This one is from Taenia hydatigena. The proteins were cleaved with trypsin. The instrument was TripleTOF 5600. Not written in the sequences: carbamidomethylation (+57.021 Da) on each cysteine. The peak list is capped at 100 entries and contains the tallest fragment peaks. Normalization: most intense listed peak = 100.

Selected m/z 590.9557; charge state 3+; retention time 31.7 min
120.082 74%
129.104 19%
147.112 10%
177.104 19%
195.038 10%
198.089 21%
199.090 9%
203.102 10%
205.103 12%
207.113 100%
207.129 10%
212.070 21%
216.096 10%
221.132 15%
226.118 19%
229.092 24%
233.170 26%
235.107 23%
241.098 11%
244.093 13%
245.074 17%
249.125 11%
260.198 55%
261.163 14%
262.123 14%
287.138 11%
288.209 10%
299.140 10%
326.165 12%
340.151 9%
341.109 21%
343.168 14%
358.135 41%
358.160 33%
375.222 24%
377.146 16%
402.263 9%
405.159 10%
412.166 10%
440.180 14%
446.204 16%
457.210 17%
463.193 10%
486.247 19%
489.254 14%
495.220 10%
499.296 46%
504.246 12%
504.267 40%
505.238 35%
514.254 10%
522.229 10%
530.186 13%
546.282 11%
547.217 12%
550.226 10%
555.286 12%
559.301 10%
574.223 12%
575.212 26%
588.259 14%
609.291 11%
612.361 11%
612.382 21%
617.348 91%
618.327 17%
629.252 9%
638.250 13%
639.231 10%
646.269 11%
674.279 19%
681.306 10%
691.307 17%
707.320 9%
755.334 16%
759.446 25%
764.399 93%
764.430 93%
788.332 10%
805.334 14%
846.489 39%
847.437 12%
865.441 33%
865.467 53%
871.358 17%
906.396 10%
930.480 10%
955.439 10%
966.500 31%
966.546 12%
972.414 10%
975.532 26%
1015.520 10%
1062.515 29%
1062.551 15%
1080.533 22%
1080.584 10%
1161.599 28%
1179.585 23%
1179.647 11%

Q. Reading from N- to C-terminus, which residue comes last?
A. The residue is lysine (K).

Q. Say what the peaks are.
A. 120.082: imm F | 147.112: y1 | 260.198: y2 | 262.123: b2 | 340.151: int IED-H2O | 358.160: int IED | 375.222: y3 | 463.193: b4 | 486.247: y4-H2O | 504.267: y4 | 574.223: b5-H2O | 575.212: b5-NH3 | 617.348: y5 | 674.279: b6-NH3 | 691.307: b6 | 764.430: y6 | 788.332: b7-NH3 | 805.334: b7 | 865.467: y7 | 906.396: b8 | 966.500: y8 | 1062.551: y9-H2O | 1161.599: y10-H2O | 1179.647: y10

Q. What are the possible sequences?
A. NFNSEVNTTFIEDLK (0.99)